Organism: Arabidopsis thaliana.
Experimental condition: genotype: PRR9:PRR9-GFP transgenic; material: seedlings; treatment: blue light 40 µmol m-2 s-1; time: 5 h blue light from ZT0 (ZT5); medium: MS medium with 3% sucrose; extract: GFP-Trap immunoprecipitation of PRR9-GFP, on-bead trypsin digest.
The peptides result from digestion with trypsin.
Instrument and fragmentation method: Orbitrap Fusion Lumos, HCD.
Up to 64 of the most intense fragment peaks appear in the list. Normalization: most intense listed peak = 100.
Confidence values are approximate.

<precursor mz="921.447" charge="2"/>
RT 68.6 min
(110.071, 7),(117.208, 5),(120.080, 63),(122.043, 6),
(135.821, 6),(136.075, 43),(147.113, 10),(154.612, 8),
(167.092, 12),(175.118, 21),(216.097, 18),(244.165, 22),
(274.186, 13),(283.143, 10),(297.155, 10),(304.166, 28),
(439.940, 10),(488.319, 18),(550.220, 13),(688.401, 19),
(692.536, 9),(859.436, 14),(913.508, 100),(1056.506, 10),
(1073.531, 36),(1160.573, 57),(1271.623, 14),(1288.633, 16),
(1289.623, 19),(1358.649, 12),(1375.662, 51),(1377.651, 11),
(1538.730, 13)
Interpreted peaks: y8 = 913.508, imm(F) = 120.080, y10 = 1160.573, y12 = 1375.662, imm(Y) = 136.075, y9 = 1073.531, b3 = 304.166, y1 = 175.118, y6 = 688.401, y4 = 488.319, SQ internal = 216.097, y11 = 1288.633, y13 = 1538.730, y2 = 274.186, y12-NH3 = 1358.649, y9-NH3 = 1056.506, PQA internal = 297.155
Peptide: VGFYSQSC(cam)PQAETIVR
ID confidence: 99%
Mods: carbamidomethylation on C8; Chemical formula: C80H124N22O26S; Monoisotopic mass: 1840.8778 Da; Backbone bonds with an ion: 10 of 15; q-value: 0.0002; Protein match: Peroxidase 57 (PER57, Q43729); Taxon: Arabidopsis thaliana; Precursor neutral mass: 1840.879 Da